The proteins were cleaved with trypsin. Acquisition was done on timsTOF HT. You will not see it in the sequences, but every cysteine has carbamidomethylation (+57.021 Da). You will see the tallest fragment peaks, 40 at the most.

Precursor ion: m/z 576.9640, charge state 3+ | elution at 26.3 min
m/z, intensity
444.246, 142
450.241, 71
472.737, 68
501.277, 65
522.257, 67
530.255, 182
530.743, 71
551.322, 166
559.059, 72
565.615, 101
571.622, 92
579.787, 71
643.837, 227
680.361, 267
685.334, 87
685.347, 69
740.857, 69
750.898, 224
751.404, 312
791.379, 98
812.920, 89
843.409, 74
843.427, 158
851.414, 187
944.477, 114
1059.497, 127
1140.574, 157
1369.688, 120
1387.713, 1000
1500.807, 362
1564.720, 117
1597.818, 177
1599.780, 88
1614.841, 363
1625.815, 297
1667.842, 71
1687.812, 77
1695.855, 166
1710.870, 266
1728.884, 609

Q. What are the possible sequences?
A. NNITKVDTYEEFKK - 0.99

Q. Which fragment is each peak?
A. y11 1387.71; precursor 1728.88; y13 1614.84; y12 1500.81; y12²⁺ iso1 751.40; y5 680.36; y10²⁺ 643.84; y12²⁺ 750.90; y8²⁺ 530.26; y13-NH3 1597.82; y4 551.32; y6 843.43; y9-H2O 1140.57; int TKVD 444.25; y8 1059.50; y11-H2O 1369.69; y7 944.48; y9²⁺ 579.79; y11-H2O²⁺ 685.35; y7²⁺ 472.74

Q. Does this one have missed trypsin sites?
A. 2, C-terminal to K5 and K13.

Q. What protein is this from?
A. Proline--tRNA ligase (proS, A0A3M7TMM7), residues 416 to 429.

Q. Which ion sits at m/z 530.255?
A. Assignment for m/z 530.255: y8²⁺, i.e. the last 8 residues (DTYEEFKK), charge 2+.